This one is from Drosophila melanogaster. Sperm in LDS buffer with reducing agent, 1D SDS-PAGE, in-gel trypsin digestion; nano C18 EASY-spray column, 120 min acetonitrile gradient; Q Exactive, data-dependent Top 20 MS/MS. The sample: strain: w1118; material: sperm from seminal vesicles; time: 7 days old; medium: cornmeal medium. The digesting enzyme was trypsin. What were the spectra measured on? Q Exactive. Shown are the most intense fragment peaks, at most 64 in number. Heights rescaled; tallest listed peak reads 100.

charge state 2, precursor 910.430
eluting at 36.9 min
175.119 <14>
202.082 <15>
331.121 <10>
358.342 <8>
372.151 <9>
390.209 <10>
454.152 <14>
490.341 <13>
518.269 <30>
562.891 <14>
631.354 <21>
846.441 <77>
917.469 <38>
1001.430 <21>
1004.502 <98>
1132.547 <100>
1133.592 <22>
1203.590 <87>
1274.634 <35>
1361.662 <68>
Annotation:
175.119 → y1
390.209 → y3
518.269 → y4
631.354 → y5
846.441 → y7
917.469 → y8
1004.502 → y9
1132.547 → y10
1203.590 → y11
1274.634 → y12
1361.662 → y13
202.082 → b2
331.121 → b3
372.151 → internal-NEQ
Top hit: SNEQSAAQSASQIQSQR
Confidence: secure
Modified residues: none
Theoretical neutral mass: 1818.8456 Da
Backbone bonds with an ion: 13 of 16
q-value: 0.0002
Protein: Accessory gland protein Acp36DE (Acp36DE, Q9V3R1)
Location: 272-288
Organism: Drosophila melanogaster
Measured neutral mass: 1818.845 Da